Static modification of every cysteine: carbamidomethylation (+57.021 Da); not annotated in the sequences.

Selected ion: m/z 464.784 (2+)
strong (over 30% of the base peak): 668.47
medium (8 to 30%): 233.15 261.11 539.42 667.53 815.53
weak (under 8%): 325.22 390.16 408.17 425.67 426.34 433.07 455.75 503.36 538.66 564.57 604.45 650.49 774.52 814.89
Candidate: LFEITGLK(+8)
Match confidence: confident
Modified residues: a heavy SILAC label on K8; Theoretical neutral mass: 927.5521 Da; Bond coverage: 6 of 7; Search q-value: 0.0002; Source protein: Anti-sigma-B factor antagonist (rsbV, P66837); Position in protein: 89-96; Species: Staphylococcus aureus; Precursor neutral mass: 927.553 Da; Order not fixed by the main ion series: G6-L7
Assigned peaks:
mz,ion
233.15,a_2
261.11,b_2
325.22,y_3
390.16,b_3
426.34,y_4
455.75,precursor-H2O++
503.36,b_4
539.42,y_5
604.45,b_5
650.49,y_6-H2O
668.47,y_6
774.52,b_7
815.53,y_7

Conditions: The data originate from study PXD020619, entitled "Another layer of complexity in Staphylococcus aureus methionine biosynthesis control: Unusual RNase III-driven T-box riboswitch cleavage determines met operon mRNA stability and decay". Material from Staphylococcus aureus subsp. aureus str. Newman was analysed. The digest was prepared with trypsin. Fragmented using CID. Low-resolution MS/MS; allow 0.5 m/z on fragment masses.